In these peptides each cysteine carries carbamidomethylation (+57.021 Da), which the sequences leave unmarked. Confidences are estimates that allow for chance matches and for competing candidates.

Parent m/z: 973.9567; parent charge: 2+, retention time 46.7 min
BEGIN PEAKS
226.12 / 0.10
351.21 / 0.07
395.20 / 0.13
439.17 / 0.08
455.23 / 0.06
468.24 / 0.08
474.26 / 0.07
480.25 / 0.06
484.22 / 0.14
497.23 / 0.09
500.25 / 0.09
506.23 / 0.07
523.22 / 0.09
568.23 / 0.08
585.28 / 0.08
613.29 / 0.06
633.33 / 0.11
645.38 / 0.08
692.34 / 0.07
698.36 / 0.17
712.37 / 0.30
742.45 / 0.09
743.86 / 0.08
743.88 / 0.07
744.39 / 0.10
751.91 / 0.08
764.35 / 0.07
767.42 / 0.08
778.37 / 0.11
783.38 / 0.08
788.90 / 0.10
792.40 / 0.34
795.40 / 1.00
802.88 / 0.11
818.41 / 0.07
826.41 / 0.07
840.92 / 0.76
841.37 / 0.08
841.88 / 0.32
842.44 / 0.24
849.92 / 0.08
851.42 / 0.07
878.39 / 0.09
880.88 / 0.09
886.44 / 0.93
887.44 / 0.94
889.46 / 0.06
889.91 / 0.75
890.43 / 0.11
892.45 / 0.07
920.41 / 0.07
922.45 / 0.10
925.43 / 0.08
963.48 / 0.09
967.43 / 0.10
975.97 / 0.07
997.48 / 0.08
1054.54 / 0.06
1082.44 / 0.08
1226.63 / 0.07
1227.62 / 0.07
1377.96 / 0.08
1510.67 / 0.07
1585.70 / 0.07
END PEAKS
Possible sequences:
#1 PAPPPYS[Phospho]AVTPPPDAFSR, 45%
#2 PAPPPYSAVT[Phospho]PPPDAFSR, 40%
Too few site-determining ions to place the modification firmly.
From protein: Synaptopodin-2 (SYNPO2, Q9UMS6) | Position in protein: 617-634 | Species: Homo sapiens | Precursor neutral mass: 1945.899 Da
Explained peaks, assuming the first:
BEGIN PEAKS
226.12 / 0.10 = unknown
351.21 / 0.07 = unknown
395.20 / 0.13 = unknown
439.17 / 0.08 = unknown
455.23 / 0.06 = int PPPY
468.24 / 0.08 = unknown
474.26 / 0.07 = unknown
480.25 / 0.06 = y4
484.22 / 0.14 = unknown
497.23 / 0.09 = unknown
500.25 / 0.09 = unknown
506.23 / 0.07 = unknown
523.22 / 0.09 = unknown
568.23 / 0.08 = unknown
585.28 / 0.08 = unknown
613.29 / 0.06 = unknown
633.33 / 0.11 = unknown
645.38 / 0.08 = unknown
692.34 / 0.07 = y6
698.36 / 0.17 = unknown
712.37 / 0.30 = unknown
742.45 / 0.09 = unknown
743.86 / 0.08 = unknown
743.88 / 0.07 = y14-H3PO4²⁺
744.39 / 0.10 = unknown
751.91 / 0.08 = unknown
764.35 / 0.07 = unknown
767.42 / 0.08 = unknown
778.37 / 0.11 = unknown
783.38 / 0.08 = unknown
788.90 / 0.10 = unknown
792.40 / 0.34 = y15-H3PO4²⁺
795.40 / 1.00 = unknown
802.88 / 0.11 = unknown
818.41 / 0.07 = unknown
826.41 / 0.07 = unknown
840.92 / 0.76 = y16-H3PO4²⁺
841.37 / 0.08 = y15²⁺
841.88 / 0.32 = unknown
842.44 / 0.24 = unknown
849.92 / 0.08 = unknown
851.42 / 0.07 = unknown
878.39 / 0.09 = unknown
880.88 / 0.09 = unknown
886.44 / 0.93 = y8
887.44 / 0.94 = y8 13C
889.46 / 0.06 = unknown
889.91 / 0.75 = y16²⁺
890.43 / 0.11 = unknown
892.45 / 0.07 = unknown
920.41 / 0.07 = unknown
922.45 / 0.10 = unknown
925.43 / 0.08 = y17²⁺
963.48 / 0.09 = b10-H3PO4
967.43 / 0.10 = unknown
975.97 / 0.07 = unknown
997.48 / 0.08 = unknown
1054.54 / 0.06 = unknown
1082.44 / 0.08 = unknown
1226.63 / 0.07 = y12-H3PO4
1227.62 / 0.07 = unknown
1377.96 / 0.08 = unknown
1510.67 / 0.07 = unknown
1585.70 / 0.07 = unknown
END PEAKS

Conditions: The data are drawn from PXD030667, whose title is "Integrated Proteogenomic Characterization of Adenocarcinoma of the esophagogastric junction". The sample analysed here came from Homo sapiens. The digest was prepared with trypsin. The mass spectrometer was autoflex.